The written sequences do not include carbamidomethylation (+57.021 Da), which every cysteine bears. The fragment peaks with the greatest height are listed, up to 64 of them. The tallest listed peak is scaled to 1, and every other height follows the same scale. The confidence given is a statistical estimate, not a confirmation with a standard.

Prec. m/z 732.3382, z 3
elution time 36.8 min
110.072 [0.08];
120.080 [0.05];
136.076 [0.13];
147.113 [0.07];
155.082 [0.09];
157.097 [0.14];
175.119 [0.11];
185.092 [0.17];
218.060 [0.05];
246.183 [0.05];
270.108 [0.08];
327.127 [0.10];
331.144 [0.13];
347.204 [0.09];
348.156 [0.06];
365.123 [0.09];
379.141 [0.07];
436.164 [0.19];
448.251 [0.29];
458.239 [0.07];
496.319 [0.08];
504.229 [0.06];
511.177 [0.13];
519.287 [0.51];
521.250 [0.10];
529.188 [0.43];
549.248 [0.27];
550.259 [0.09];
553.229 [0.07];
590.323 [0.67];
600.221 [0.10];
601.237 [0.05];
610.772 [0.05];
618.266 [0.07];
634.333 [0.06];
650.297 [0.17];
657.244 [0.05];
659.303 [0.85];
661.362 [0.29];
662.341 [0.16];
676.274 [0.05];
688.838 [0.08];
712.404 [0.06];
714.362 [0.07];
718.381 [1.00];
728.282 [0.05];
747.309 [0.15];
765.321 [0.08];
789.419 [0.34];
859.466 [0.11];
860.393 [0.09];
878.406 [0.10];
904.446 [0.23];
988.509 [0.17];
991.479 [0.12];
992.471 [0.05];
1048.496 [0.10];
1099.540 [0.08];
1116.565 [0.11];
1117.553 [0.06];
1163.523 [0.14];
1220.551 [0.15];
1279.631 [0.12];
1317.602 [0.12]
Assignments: 120.080 (immonium F) | 155.082 (internal PG) | 175.119 (y1) | 218.060 (internal GC) | 270.108 (internal PGN(deam)) | 327.127 (internal PGN(deam)G) | 331.144 (b3) | 347.204 (y3) | 379.141 (internal CFA) | 436.164 (internal GCFA) | 448.251 (y4) | 519.287 (y5) | 521.250 (a5) | 529.188 (internal PGN(deam)GSD) | 549.248 (b5) | 590.323 (y6) | 610.772 (y14(2+)) | 650.297 (y15-H2O(2+)) | 659.303 (y15(2+)) | 661.362 (y7) | 718.381 (y8) | 789.419 (y9) | 860.393 (b8-H2O) | 878.406 (b8) | 904.446 (y10) | 991.479 (y11) | 1048.496 (y12) | 1163.523 (y13) | 1220.551 (y14) | 1317.602 (y15)
Peptide: IGCFALSEPGN(deam)GSDAGAAATTAR
Conf.: 0.98
Runners-up: -
Mods: deamidation on N11
Formula: C90H143N27O35S
Precursor error: -1.5 ppm
Matched intensity: 70%
Cleavages seen: 16 of 22
Taxon: Bos taurus
Measured neutral mass: 2193.993 Da
Residues whose order the peaks leave open: I1-C3, F4-A5, L6-E8, T21-A22

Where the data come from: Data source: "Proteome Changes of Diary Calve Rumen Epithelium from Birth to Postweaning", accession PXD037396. The biological material was derived from Bos taurus. Recorded for this sample: strain: Holstein; material: rumen epithelium. Protein digestion was performed with trypsin. Instrument: Q Exactive HF, HCD.